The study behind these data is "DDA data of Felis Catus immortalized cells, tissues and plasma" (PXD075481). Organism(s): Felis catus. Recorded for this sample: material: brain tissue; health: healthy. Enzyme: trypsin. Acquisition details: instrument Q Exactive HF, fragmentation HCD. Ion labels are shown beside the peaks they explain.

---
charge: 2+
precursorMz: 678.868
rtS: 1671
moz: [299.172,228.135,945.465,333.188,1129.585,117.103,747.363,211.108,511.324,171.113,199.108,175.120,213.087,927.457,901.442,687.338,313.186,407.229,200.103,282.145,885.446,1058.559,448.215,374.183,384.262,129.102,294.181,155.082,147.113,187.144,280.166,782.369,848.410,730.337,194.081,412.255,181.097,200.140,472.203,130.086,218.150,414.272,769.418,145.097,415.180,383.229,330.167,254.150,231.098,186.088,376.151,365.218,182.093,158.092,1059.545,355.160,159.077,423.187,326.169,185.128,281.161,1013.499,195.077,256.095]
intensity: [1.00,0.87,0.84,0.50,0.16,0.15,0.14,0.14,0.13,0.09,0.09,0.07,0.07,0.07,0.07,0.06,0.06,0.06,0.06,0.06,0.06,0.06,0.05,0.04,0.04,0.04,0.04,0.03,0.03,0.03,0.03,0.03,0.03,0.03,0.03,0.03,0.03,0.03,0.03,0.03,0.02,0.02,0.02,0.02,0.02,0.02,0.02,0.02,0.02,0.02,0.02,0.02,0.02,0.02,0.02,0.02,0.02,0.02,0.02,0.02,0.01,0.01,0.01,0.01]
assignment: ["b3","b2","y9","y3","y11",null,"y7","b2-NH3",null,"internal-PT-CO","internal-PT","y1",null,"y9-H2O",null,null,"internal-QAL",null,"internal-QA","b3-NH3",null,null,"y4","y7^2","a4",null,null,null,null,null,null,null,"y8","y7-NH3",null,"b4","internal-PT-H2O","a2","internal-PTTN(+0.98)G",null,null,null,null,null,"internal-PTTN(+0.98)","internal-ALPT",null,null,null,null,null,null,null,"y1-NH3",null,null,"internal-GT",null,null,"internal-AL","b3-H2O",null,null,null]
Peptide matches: {"VQALPTPTTN(+0.98)GTR": "secure, 99%"}
Calculated mass: 1355.7045 Da
Explained intensity: 78%
Backbone bonds with an ion: 8 of 12
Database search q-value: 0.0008
Protein match: Kinesin motor domain-containing protein (KIF21A, A0ABI7Y9R2)
Taxon: Felis catus
Neutral mass: 1355.721 Da
Order taken from the database: V1-Q2, P7-T9, G11-T12